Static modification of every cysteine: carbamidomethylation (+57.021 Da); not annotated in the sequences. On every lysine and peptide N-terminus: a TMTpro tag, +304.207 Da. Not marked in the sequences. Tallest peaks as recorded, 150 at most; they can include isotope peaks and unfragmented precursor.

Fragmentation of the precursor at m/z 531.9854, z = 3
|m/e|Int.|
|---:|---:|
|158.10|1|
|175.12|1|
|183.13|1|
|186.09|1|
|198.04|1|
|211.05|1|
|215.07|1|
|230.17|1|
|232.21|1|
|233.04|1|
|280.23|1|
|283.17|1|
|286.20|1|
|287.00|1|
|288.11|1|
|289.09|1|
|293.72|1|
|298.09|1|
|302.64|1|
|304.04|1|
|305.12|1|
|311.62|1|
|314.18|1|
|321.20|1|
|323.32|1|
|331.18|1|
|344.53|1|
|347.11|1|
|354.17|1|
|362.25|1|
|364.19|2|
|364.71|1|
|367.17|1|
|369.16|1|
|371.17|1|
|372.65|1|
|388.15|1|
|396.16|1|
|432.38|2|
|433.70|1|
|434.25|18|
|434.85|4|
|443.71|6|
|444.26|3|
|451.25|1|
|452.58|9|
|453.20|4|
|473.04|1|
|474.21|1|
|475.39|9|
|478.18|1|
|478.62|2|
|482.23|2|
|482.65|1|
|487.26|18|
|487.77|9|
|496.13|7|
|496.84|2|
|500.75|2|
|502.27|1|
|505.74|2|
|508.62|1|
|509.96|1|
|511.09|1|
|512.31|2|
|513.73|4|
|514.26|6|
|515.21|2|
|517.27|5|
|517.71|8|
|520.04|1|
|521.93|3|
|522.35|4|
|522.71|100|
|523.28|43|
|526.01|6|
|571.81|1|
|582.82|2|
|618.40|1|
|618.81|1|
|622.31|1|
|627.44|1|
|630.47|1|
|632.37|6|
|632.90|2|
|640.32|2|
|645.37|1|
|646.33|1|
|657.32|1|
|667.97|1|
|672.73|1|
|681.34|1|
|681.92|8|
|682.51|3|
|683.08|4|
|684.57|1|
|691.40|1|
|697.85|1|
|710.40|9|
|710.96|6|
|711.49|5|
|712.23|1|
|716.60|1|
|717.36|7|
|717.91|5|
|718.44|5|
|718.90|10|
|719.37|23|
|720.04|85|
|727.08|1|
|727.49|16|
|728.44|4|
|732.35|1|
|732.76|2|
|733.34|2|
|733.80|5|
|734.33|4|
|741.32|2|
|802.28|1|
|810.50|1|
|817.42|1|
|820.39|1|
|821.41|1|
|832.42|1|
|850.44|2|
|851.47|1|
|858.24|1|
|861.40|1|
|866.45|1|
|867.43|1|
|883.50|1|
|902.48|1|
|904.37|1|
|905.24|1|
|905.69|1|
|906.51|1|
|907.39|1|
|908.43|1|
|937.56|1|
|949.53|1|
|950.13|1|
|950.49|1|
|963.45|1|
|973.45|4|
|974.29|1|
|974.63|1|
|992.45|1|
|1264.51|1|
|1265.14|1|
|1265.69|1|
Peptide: FTSARPLSVVGR, highly likely
PTMs: only the fixed ones; Monoisotopic mass: 1592.9323 Da; Precursor error: +1.3 ppm; Matched intensity: 14%; Taxon: Streptomyces formicae; Neutral mass: 1592.934 Da; Residues the ladder does not order: T2-R5, P6-L7, S8-V9, G11-R12
Ions assigned: 364.19: y7^2 | 434.25: b5^2 | 452.58: b1 | 517.27: y5 | 632.37: b9^2 | 681.92: b10^2 | 710.40: b11^2 or y7-NH3 | 727.49: y7 | 728.44: y7 iso1

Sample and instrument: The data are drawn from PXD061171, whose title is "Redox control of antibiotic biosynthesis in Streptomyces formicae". Species of origin: Streptomyces formicae. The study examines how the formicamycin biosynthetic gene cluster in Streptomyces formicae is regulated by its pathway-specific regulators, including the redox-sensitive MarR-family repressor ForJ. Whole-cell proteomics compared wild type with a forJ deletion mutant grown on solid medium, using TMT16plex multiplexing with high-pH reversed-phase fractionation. Conditions of this sample: material: whole-cell biomass; medium: SFM agar; time: 5 days growth. The protein sample was treated with trypsin for digestion. For these measurements the instrument was Orbitrap Eclipse and fragmentation was done by CID. Fragments were measured at unit resolution, so match them within 0.5 m/z.